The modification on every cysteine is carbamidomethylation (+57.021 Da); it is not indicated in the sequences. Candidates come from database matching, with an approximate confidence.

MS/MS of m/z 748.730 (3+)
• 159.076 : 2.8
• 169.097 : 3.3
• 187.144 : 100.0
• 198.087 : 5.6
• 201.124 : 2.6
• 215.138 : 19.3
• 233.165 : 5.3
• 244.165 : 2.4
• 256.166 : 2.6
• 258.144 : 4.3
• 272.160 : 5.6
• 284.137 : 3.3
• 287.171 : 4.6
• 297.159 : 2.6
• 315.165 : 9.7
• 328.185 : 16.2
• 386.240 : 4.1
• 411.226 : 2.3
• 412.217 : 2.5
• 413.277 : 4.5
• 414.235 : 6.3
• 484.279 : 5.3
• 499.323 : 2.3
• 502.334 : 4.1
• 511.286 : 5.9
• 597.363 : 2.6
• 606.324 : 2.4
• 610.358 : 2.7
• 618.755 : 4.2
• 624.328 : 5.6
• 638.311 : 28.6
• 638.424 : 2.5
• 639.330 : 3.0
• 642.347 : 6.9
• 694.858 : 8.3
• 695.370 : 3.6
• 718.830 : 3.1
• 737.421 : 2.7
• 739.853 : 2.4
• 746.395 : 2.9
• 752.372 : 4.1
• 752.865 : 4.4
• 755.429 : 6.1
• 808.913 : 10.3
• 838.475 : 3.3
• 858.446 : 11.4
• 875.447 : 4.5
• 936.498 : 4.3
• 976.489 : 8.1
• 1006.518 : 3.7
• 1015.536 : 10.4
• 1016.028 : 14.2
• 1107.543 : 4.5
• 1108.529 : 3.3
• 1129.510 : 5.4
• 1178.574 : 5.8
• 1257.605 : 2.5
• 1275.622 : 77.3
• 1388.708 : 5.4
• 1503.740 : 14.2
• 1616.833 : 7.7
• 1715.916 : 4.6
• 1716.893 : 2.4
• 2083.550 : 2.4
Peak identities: [(159.076, "int GT"), (169.097, "int PA"), (187.144, "a2"), (215.138, "b2"), (244.165, "a3"), (256.166, "int GVV"), (258.144, "int TGV"), (272.160, "b3"), (315.165, "int GTGV"), (328.185, "int VID"), (412.217, "b5-18"), (502.334, "y4"), (511.286, "b6-18"), (610.358, "b7-18"), (638.311, "y11^2"), (694.858, "y12^2"), (746.395, "y6"), (752.372, "y13^2"), (808.913, "y14^2"), (838.475, "b9-18"), (858.446, "y15^2"), (875.447, "y7"), (936.498, "y17^2"), (976.489, "y8"), (1006.518, "y19-18^2"), (1015.536, "y19^2"), (1107.543, "y9"), (1178.574, "y10"), (1257.605, "y11-18"), (1275.622, "y11"), (1388.708, "y12"), (1503.740, "y13"), (1616.833, "y14")]
Possible identities: {"TIGTGVVIDIPAMTEEDKNIK": "very strong, 99%"}
PTMs: none
Elemental formula: C97H166N24O34S
Calculated mass: 2243.1719 Da
Bond coverage: 14 of 20
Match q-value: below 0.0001
Neutral mass: 2243.168 Da
Order taken from the database: T1-I2, G5-V6, E16-D17, K18-K21

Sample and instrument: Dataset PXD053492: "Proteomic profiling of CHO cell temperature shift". The sample was prepared from Cricetulus griseus. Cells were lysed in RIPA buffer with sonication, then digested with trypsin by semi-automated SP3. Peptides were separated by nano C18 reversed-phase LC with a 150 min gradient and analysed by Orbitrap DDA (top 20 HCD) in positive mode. The sample: strain: CHO-K1 (monoclonal antibody producing); material: cells; medium: SFM-II; treatment: temperature shift to 31 °C. Enzymatic digestion was performed using trypsin. MS instrument: Orbitrap Eclipse | fragmentation: HCD.